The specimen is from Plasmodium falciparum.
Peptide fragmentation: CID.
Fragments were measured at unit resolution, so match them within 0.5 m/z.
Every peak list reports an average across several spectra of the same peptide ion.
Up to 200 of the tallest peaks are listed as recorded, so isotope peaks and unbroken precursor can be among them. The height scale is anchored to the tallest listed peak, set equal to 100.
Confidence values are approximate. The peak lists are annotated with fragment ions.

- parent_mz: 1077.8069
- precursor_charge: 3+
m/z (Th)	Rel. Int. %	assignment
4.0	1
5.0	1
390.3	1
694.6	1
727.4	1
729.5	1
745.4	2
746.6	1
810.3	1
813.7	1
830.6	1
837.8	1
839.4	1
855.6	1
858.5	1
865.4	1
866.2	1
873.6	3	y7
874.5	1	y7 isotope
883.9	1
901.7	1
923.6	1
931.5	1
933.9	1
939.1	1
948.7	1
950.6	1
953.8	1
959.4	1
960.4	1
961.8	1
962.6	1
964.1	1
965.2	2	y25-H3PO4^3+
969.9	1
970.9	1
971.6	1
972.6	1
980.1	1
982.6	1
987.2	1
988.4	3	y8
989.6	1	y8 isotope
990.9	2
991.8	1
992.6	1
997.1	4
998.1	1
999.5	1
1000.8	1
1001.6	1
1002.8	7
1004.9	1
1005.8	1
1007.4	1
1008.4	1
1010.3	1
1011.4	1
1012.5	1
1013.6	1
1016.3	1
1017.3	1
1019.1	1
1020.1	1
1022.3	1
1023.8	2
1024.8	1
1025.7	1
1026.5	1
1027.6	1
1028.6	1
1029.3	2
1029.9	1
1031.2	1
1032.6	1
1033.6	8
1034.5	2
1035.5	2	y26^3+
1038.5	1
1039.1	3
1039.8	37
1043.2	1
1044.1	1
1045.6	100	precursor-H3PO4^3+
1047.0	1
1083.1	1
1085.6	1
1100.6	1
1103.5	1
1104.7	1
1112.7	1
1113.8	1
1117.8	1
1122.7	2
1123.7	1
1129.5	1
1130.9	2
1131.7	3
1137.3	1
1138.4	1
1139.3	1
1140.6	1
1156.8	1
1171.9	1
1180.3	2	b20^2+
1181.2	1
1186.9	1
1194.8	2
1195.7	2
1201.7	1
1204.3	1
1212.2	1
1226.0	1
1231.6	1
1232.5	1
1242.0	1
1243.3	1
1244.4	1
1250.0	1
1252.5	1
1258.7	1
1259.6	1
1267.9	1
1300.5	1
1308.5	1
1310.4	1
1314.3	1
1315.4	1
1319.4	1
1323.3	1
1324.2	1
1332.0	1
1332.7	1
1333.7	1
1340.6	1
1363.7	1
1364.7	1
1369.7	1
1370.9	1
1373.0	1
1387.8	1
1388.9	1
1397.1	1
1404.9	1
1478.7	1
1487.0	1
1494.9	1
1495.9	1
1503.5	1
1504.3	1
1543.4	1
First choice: KLTEQEENGTKESS[Phospho]EETKDDKPEENEK
Confidence: unlikely, 25%
Runners-up: KLTEQEENGTKES[Phospho]SEETKDDKPEENEK (unlikely, 25%); KLTEQEENGTKESSEET[Phospho]KDDKPEENEK (unlikely, 15%); KLTEQEENGT[Phospho]KESSEETKDDKPEENEK (unlikely, 10%)
The peaks do not settle the modification site.